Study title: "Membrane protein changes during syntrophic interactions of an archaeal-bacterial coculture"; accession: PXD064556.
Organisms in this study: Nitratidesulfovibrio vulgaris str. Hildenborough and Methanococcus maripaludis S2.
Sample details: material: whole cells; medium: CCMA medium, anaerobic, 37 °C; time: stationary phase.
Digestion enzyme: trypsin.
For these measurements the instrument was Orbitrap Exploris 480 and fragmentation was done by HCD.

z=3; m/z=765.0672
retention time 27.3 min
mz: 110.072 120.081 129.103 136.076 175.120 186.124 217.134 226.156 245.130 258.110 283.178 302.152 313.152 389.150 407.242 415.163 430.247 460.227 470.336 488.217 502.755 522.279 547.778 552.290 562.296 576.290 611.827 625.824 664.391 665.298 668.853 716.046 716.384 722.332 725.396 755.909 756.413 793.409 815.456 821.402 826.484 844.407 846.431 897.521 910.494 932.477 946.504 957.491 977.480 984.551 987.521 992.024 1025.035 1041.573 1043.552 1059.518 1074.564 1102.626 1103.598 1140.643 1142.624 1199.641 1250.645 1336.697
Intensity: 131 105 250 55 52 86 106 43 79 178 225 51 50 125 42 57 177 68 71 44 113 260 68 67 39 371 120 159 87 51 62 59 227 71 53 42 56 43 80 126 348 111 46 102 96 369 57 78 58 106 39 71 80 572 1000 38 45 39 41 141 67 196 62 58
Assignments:
ion	m/z
y1 +R	175.120
y6	716.384
y7 +V	815.456
y8 +M	946.504
y9 +P	1043.552
y9++	522.279
y10 +V	1142.624
y11 +G	1199.641
y12 +H	1336.697
y12++	668.853
y13++ +I	725.396
y17++	932.477
y19++ +GK	1025.035
y20+++ +P	716.046
b2 +FP	245.130
b3 +G	302.152
b4 +K	430.247
b8	844.407
b9 +I	957.491
b10++ +H	547.778
b11++ +G	576.290
b12 +V	1250.645
b12++	625.824
y18-H2O++	987.521
a2	217.134
int. GK	186.124
int. KP	226.156
int. PGK	283.178
int. IHGV	407.242
int. PMAD	415.163
imm. H	110.072
imm. F	120.081
ID: FPGKPMADIHGVPMVGHVTFR (prob. 0.99)
Theoretical neutral mass: 2292.1660 Da
Share of listed intensity explained: 58%
Cleavages seen: 13 of 20
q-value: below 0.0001
Protein: 3-deoxy-D-manno-octulosonate cytidylyltransferase (DVU_0341, Q72F73)
Position in protein: 16-36
Taxon: Nitratidesulfovibrio vulgaris
Residues the ladder does not order: P5-D8, G16-F20